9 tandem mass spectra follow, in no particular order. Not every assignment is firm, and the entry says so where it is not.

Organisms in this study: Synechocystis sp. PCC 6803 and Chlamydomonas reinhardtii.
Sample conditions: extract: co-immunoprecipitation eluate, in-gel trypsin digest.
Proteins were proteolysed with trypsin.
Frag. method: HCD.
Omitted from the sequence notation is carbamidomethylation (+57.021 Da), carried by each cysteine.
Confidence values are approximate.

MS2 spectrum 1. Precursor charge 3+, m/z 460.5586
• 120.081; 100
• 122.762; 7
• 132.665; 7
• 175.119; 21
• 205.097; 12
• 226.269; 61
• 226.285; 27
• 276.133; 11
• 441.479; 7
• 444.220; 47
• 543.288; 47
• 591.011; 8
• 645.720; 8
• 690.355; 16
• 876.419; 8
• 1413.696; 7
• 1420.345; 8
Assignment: FGAVEDAFVAT[Dehydrated]DR
Estimated confidence: 0.60
Also possible: FGAVEDAFVATD[Dehydrated]R 0.30
The peaks do not settle the modification site.
Matched peaks under the best match:
• 120.081; 100 imm(F)
• 122.762; 7 none
• 132.665; 7 none
• 175.119; 21 y1
• 205.097; 12 b2
• 226.269; 61 none
• 226.285; 27 none
• 276.133; 11 b3
• 441.479; 7 none
• 444.220; 47 y4
• 543.288; 47 y5
• 591.011; 8 none
• 645.720; 8 none
• 690.355; 16 y6
• 876.419; 8 y8
• 1413.696; 7 none
• 1420.345; 8 none

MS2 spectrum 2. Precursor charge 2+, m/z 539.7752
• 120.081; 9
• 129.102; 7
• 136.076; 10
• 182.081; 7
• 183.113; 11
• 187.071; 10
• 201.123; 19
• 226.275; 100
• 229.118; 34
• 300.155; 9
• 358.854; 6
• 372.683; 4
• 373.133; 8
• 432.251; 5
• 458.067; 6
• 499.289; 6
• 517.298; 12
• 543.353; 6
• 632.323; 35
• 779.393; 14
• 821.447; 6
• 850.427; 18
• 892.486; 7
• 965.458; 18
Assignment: LDAFN[Deamidated]EQLK
Estimated confidence: 0.98
Matched peaks:
• 120.081; 9 imm(F)
• 129.102; 7 y1-18
• 136.076; 10 none
• 182.081; 7 none
• 183.113; 11 none
• 187.071; 10 int(DA)
• 201.123; 19 a2
• 226.275; 100 none
• 229.118; 34 b2
• 300.155; 9 b3
• 358.854; 6 none
• 372.683; 4 none
• 373.133; 8 int(N[Deamidated]EQ)
• 432.251; 5 none
• 458.067; 6 none
• 499.289; 6 y4-18
• 517.298; 12 y4
• 543.353; 6 none
• 632.323; 35 y5
• 779.393; 14 y6
• 821.447; 6 none
• 850.427; 18 y7
• 892.486; 7 none
• 965.458; 18 y8

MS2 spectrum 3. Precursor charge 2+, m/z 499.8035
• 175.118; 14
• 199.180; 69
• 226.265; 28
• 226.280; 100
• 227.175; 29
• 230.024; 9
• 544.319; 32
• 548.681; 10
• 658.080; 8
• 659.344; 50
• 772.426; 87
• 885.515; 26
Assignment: ILLN[Deamidated]NAALR
Estimated confidence: 0.98
Matched peaks:
• 175.118; 14 y1
• 199.180; 69 a2
• 226.265; 28 none
• 226.280; 100 none
• 227.175; 29 b2
• 230.024; 9 none
• 544.319; 32 y5
• 548.681; 10 none
• 658.080; 8 none
• 659.344; 50 y6
• 772.426; 87 y7
• 885.515; 26 y8

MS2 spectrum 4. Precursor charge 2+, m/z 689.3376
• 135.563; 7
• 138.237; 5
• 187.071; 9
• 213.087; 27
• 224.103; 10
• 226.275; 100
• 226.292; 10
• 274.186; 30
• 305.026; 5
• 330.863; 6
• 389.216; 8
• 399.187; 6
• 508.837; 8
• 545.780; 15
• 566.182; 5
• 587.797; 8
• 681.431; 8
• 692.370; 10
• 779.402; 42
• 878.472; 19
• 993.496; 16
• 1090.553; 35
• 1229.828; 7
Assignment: EGTPDVSW[Trp->Kynurenin]LDVR
Estimated confidence: 0.85
Matched peaks:
• 135.563; 7 none
• 138.237; 5 none
• 187.071; 9 b2
• 213.087; 27 int(PD)
• 224.103; 10 none
• 226.275; 100 none
• 226.292; 10 none
• 274.186; 30 y2
• 305.026; 5 none
• 330.863; 6 none
• 389.216; 8 y3
• 399.187; 6 int(PDVS)
• 508.837; 8 none
• 545.780; 15 y9^2+
• 566.182; 5 none
• 587.797; 8 none
• 681.431; 8 none
• 692.370; 10 y5
• 779.402; 42 y6
• 878.472; 19 y7
• 993.496; 16 y8
• 1090.553; 35 y9
• 1229.828; 7 none

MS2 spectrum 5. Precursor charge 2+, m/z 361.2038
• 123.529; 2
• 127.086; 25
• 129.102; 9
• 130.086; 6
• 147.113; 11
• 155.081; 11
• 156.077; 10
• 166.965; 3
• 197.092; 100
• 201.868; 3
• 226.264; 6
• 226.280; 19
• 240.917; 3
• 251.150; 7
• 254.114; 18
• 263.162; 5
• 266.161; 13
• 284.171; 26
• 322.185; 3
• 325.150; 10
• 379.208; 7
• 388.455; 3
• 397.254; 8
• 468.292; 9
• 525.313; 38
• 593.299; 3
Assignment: VN[Ammonia-loss]GAIHK
Estimated confidence: 0.75
Matched peaks:
• 123.529; 2 none
• 127.086; 25 none
• 129.102; 9 y1-18
• 130.086; 6 y1-17
• 147.113; 11 y1
• 155.081; 11 none
• 156.077; 10 none
• 166.965; 3 none
• 197.092; 100 b2
• 201.868; 3 none
• 226.264; 6 none
• 226.280; 19 none
• 240.917; 3 none
• 251.150; 7 int(IH)
• 254.114; 18 b3
• 263.162; 5 y5^2+
• 266.161; 13 y2-18
• 284.171; 26 y2
• 322.185; 3 int(AIH)
• 325.150; 10 b4
• 379.208; 7 int(GAIH)
• 388.455; 3 none
• 397.254; 8 y3
• 468.292; 9 y4
• 525.313; 38 y5
• 593.299; 3 none

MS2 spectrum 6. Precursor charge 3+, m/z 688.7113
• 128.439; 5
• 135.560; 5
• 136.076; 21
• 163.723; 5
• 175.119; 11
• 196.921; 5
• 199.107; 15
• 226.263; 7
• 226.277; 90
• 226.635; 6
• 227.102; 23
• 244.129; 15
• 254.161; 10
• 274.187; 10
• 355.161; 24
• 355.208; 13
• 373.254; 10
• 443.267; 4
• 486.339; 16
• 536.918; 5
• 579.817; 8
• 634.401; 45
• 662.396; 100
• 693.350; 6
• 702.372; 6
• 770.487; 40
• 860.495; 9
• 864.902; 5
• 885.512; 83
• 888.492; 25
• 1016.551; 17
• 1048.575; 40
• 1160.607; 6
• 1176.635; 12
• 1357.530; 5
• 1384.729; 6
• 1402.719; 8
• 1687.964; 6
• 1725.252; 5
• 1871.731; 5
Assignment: RPTPPLPEQYN[Deamidated]GNLLVVR
Estimated confidence: 0.99
Matched peaks:
• 128.439; 5 none
• 135.560; 5 none
• 136.076; 21 imm(Y)
• 163.723; 5 none
• 175.119; 11 y1
• 196.921; 5 none
• 199.107; 15 int(PT)
• 226.263; 7 none
• 226.277; 90 none
• 226.635; 6 b4^2+
• 227.102; 23 int(PE)
• 244.129; 15 none
• 254.161; 10 b2
• 274.187; 10 y2
• 355.161; 24 int(PEQ)
• 355.208; 13 b3
• 373.254; 10 y3
• 443.267; 4 none
• 486.339; 16 y4
• 536.918; 5 none
• 579.817; 8 none
• 634.401; 45 a6
• 662.396; 100 b6
• 693.350; 6 y12-17^2+
• 702.372; 6 none
• 770.487; 40 y7
• 860.495; 9 a8
• 864.902; 5 none
• 885.512; 83 y8
• 888.492; 25 b8
• 1016.551; 17 b9
• 1048.575; 40 y9
• 1160.607; 6 none
• 1176.635; 12 y10
• 1357.530; 5 none
• 1384.729; 6 y12-18
• 1402.719; 8 y12
• 1687.964; 6 none
• 1725.252; 5 none
• 1871.731; 5 none

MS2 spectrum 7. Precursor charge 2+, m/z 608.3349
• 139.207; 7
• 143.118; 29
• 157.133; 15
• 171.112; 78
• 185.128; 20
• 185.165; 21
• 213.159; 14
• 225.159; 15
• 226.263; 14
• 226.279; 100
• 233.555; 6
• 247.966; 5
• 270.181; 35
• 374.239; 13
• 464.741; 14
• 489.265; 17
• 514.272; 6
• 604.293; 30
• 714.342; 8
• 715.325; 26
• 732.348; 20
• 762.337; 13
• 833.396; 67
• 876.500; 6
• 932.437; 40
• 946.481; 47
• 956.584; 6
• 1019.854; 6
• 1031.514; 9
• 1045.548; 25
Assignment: VAVLTQN[Deamidated]DNIK
Estimated confidence: 0.98
Matched peaks:
• 139.207; 7 none
• 143.118; 29 a2
• 157.133; 15 none
• 171.112; 78 b2
• 185.128; 20 none
• 185.165; 21 int(VL-28)
• 213.159; 14 int(VL)
• 225.159; 15 none
• 226.263; 14 none
• 226.279; 100 none
• 233.555; 6 none
• 247.966; 5 none
• 270.181; 35 b3
• 374.239; 13 y3
• 464.741; 14 y8-18^2+
• 489.265; 17 y4
• 514.272; 6 y9-18^2+
• 604.293; 30 y5
• 714.342; 8 y6-18
• 715.325; 26 y6-17
• 732.348; 20 y6
• 762.337; 13 none
• 833.396; 67 y7
• 876.500; 6 none
• 932.437; 40 none
• 946.481; 47 y8
• 956.584; 6 none
• 1019.854; 6 none
• 1031.514; 9 none
• 1045.548; 25 y9

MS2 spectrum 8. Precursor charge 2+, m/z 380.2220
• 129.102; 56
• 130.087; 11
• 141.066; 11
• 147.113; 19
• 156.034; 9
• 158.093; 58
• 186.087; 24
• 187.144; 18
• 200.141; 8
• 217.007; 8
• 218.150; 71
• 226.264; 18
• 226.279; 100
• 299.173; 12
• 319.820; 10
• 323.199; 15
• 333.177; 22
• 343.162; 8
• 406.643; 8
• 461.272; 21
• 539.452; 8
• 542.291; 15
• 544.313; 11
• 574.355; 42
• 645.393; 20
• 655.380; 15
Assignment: NALKDAK
Estimated confidence: 0.99
Matched peaks:
• 129.102; 56 y1-18
• 130.087; 11 y1-17
• 141.066; 11 none
• 147.113; 19 y1
• 156.034; 9 none
• 158.093; 58 a2
• 186.087; 24 b2
• 187.144; 18 none
• 200.141; 8 y2-18
• 217.007; 8 none
• 218.150; 71 y2
• 226.264; 18 none
• 226.279; 100 none
• 299.173; 12 b3
• 319.820; 10 none
• 323.199; 15 y6^2+
• 333.177; 22 y3
• 343.162; 8 none
• 406.643; 8 none
• 461.272; 21 y4
• 539.452; 8 none
• 542.291; 15 b5
• 544.313; 11 none
• 574.355; 42 y5
• 645.393; 20 y6
• 655.380; 15 none

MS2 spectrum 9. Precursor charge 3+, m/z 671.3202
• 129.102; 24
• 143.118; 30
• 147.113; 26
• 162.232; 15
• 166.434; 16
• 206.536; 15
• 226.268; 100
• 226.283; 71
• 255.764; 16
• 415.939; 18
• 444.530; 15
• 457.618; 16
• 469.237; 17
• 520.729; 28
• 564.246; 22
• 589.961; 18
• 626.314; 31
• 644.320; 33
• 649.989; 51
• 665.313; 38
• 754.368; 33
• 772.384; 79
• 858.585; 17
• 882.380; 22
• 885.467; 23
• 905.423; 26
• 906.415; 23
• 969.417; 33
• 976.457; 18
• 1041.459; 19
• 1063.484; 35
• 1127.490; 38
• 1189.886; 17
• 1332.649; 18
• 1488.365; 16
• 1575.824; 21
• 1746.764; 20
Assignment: E[Methyl]DKVASQLSASDKESM[Oxidation]EK
Estimated confidence: 0.15
Also possible: EDK[Methyl]VASQLSASDKESM[Oxidation]EK 0.10; ED[Methyl]KVASQLSASDKESM[Oxidation]EK 0.10
The peaks do not settle the modification site.
Matched peaks under the best match:
• 129.102; 24 y1-18
• 143.118; 30 none
• 147.113; 26 y1
• 162.232; 15 none
• 166.434; 16 none
• 206.536; 15 none
• 226.268; 100 none
• 226.283; 71 none
• 255.764; 16 none
• 415.939; 18 none
• 444.530; 15 none
• 457.618; 16 none
• 469.237; 17 b4-17
• 520.729; 28 y9^2+
• 564.246; 22 y10^2+
• 589.961; 18 none
• 626.314; 31 b6-18
• 644.320; 33 b6
• 649.989; 51 p-64^3+
• 665.313; 38 p-18^3+
• 754.368; 33 b7-18
• 772.384; 79 b7
• 858.585; 17 none
• 882.380; 22 y7
• 885.467; 23 b8
• 905.423; 26 y8-64
• 906.415; 23 none
• 969.417; 33 y8
• 976.457; 18 y9-64
• 1041.459; 19 none
• 1063.484; 35 y10-64
• 1127.490; 38 y10
• 1189.886; 17 none
• 1332.649; 18 none
• 1488.365; 16 none
• 1575.824; 21 none
• 1746.764; 20 none